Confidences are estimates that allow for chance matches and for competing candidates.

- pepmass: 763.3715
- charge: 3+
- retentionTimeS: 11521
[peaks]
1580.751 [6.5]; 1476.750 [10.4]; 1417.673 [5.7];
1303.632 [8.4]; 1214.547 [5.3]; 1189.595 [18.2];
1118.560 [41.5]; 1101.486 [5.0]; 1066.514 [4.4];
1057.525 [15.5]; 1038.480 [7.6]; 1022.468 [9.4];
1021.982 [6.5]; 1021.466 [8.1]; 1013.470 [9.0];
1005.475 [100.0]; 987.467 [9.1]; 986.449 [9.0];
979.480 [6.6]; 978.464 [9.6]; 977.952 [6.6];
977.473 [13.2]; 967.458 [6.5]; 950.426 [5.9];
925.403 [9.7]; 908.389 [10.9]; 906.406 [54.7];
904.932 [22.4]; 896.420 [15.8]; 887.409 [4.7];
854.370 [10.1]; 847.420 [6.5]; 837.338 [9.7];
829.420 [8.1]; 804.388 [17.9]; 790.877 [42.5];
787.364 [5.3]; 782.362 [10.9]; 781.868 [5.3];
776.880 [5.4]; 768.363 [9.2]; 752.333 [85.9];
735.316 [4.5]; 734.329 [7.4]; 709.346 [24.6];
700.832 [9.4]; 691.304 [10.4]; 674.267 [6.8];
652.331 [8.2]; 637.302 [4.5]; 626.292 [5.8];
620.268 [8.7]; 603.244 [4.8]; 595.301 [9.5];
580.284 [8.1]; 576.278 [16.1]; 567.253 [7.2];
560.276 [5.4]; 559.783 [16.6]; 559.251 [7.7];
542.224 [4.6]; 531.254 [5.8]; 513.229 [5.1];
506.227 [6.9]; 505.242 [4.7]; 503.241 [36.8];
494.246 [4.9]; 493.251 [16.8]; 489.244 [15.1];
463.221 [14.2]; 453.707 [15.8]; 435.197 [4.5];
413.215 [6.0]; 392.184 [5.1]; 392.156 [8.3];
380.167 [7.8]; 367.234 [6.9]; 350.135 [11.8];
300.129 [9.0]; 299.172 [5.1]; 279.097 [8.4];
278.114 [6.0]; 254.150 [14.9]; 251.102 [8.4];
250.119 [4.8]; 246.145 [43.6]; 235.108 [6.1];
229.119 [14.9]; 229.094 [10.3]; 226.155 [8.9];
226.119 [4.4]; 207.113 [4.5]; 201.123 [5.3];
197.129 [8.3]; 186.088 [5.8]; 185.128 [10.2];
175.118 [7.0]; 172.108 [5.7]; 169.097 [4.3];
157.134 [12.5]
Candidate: ANHGISGDPGVIANNYIDYAIN
Match probability: 99%
PTMs: none; Error: +2.5 ppm; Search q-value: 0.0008; Specificity: one end was not made by the enzyme; Order not shown by the fragments: A1-N2, H3-G4, P9-G10, Y19-A20, I21-N22
Peaks accounted for:
- y(2) +IN, 246.145
- b(2) +AN, 186.088
- b(4) +HG, 380.167
- b(5) +I, 493.251
- b(6) +S, 580.284
- b(7) +G, 637.302
- b(8) +D, 752.333
- b(10) +PG, 906.406
- b(10) 2+, 453.707
- b(11) +V, 1005.475
- b(11) 2+, 503.241
- b(12) +I, 1118.560
- b(12) 2+, 559.783
- b(13) +A, 1189.595
- b(13) 2+, 595.301
- b(14) +N, 1303.632
- b(15) +N, 1417.673
- b(15) 2+, 709.346
- b(16) +Y, 1580.751
- b(16) 2+, 790.877
- b(17) 2+ +I, 847.420
- b(18) 2+ +D, 904.932
- b(20) 2+ +YA, 1021.982
- y(2)-NH3, 229.119
- y(3)-H2O, 299.172
- y(4)-NH3, 463.221
- y(8)-H2O, 967.458
- b(8)-H2O, 734.329
- b(11)-H2O, 987.467
- b(15)-NH3 2+, 700.832
- b(16)-H2O 2+, 781.868
- b(16)-NH3 2+, 782.362
- b(18)-NH3 2+, 896.420
- b(19)-NH3 2+, 977.952
- b(20)-NH3 2+, 1013.470
- a(11), 977.473
- internal IA-CO, 157.134
- internal IA, 185.128
- internal IS, 201.123
- internal YA-CO, 207.113
- internal NN, 229.094
- internal YA, 235.108
- internal NY-CO, 250.119
- internal DY-CO, 251.102
- internal PGV, 254.150
- internal NY, 278.114
- internal DY, 279.097
- internal ANN, 300.129
- internal DYA, 350.135
- internal PGVI, 367.234
- internal NNY, 392.156
- internal YID, 392.184
- internal IANN, 413.215
- internal NNYI, 505.242
- internal NYID, 506.227

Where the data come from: Cleavage enzyme: trypsin. The measurements used Q Exactive as the mass spectrometer and HCD for fragmentation.